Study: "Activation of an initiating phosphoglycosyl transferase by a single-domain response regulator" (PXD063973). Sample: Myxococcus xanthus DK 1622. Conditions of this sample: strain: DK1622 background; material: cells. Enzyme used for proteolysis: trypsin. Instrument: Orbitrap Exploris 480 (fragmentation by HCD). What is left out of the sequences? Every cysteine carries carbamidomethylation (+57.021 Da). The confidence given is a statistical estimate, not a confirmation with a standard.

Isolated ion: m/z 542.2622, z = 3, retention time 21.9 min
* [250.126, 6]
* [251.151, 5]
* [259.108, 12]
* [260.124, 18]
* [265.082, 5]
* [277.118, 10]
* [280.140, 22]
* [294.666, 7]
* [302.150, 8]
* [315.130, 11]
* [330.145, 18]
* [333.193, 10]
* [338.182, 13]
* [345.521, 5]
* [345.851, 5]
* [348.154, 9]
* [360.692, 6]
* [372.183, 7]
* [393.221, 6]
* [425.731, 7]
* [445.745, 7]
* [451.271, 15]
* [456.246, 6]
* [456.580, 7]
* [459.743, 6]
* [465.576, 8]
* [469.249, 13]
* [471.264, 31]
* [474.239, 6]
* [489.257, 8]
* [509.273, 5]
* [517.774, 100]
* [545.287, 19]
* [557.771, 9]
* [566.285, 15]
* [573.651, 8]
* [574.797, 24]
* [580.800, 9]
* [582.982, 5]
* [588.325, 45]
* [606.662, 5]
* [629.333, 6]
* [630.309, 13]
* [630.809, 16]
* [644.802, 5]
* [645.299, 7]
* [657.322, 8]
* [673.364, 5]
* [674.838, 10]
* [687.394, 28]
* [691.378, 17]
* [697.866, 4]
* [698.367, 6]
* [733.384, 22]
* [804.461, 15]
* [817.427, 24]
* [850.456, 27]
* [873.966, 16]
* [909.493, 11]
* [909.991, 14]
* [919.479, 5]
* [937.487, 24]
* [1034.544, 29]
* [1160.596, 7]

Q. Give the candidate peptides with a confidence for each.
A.
1) EFAENPSYVHLYR, almost certain, 99%

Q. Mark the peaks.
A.
y(2) +YR 338.18
y(3) +L 451.27
y(4) +H 588.33
y(4) 2+ 294.67
y(5) +V 687.39
y(6) +Y 850.46
y(6) 2+ 425.73
y(7) +S 937.49
y(7) 2+ 469.25
y(8) +P 1034.54
y(8) 2+ 517.77
y(9) 2+ +N 574.80
y(11) 2+ +AE 674.84
b(2) +EF 277.12
b(3) +A 348.15
y(7)-H2O 919.48
y(9)-NH3 2+ 566.29
y(10)-H2O 2+ 630.31
y(10)-NH3 2+ 630.81
b(2)-H2O 259.11
b(3)-H2O 330.15
int HL 251.15
int AEN 315.13

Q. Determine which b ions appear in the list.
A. b2 and b3.

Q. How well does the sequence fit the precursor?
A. The calculated value is m/z 542.2633, and the resulting error is -2.1 ppm.